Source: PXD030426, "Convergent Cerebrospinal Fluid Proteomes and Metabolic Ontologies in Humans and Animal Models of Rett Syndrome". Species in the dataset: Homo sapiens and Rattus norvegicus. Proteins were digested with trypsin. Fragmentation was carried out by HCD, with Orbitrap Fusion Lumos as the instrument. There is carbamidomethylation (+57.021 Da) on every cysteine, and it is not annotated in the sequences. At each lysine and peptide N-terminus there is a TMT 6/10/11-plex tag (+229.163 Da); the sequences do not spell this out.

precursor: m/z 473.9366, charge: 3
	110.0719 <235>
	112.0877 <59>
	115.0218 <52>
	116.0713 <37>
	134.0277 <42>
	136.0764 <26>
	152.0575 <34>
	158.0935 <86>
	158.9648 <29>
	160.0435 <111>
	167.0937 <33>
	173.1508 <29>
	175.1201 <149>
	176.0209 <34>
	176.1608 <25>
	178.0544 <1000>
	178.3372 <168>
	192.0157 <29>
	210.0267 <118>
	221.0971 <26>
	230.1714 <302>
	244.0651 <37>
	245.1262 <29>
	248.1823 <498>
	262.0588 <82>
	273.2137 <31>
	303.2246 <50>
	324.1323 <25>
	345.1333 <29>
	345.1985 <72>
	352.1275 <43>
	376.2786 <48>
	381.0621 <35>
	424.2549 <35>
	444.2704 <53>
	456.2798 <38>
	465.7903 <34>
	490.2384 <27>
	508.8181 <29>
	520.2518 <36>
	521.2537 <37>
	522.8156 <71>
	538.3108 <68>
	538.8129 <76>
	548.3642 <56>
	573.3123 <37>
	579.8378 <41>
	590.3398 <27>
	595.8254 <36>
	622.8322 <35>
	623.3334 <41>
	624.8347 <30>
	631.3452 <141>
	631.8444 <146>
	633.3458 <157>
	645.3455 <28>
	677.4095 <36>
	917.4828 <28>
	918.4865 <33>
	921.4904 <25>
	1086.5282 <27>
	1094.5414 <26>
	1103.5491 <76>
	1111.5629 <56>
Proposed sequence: DVEKNNSR
How sure: 0.90
Modified residues: only the fixed ones; Formula: C53[13C]8H104N16[15N]2O20; Calculated mass: 1418.7883 Da; Precursor mass error: -0.3 ppm; Share of listed intensity explained: 22%; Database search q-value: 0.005; Cleavage: one end was not made by the enzyme; Residues whose order the peaks leave open: none
Labelled peaks: 230.1714 -> whole tag, 175.1201 -> y1+, 158.0935 -> y1-NH3+, 538.8129 -> y7++ isotope, 345.1985 -> b1+, 522.8156 -> b5++, 538.3108 -> y7++, 112.0877 -> Imm-R-NH3, 444.2704 -> b2+, 579.8378 -> b6++, 573.3123 -> b3+, 424.2549 -> y5++, 465.7903 -> b4++, 245.1262 -> y2-NH3+, 490.2384 -> y4+